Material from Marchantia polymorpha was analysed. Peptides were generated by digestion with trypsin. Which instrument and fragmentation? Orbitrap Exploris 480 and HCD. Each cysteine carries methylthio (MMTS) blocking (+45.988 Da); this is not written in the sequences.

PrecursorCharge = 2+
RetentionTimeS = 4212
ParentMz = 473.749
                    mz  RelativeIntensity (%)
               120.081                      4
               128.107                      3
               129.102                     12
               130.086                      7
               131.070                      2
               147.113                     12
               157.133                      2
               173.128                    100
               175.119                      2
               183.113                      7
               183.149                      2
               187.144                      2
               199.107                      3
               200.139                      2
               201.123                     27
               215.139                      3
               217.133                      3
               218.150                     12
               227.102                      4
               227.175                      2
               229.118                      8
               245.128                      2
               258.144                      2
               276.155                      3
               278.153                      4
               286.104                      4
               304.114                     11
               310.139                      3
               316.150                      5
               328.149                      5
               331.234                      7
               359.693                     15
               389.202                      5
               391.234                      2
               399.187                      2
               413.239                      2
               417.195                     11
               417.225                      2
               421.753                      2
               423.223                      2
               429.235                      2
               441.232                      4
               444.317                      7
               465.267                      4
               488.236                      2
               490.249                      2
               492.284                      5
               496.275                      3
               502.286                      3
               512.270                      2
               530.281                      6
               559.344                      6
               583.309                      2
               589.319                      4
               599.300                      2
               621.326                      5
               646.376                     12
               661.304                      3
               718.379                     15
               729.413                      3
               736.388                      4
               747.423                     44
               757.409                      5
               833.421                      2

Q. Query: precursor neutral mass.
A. It comes to 945.483 Da, via (m/z − 1.00728) × 2.

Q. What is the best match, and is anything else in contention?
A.
1. LDPETLMK (confident)

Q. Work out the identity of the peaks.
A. y1-H2O 129.102; y1-NH3 130.086; y1 147.113; a2 201.123; b2 229.118; y2 278.153; int(PET-H2O) 310.139; int(PET) 328.149; y6++ 359.693; y3 391.234; int(PETL) 441.232; y4 492.284; y5 621.326; y6 718.379

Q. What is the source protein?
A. acetyl-CoA carboxytransferase (AXG93_223s1210, A0A176W7B8), residues 508 to 515.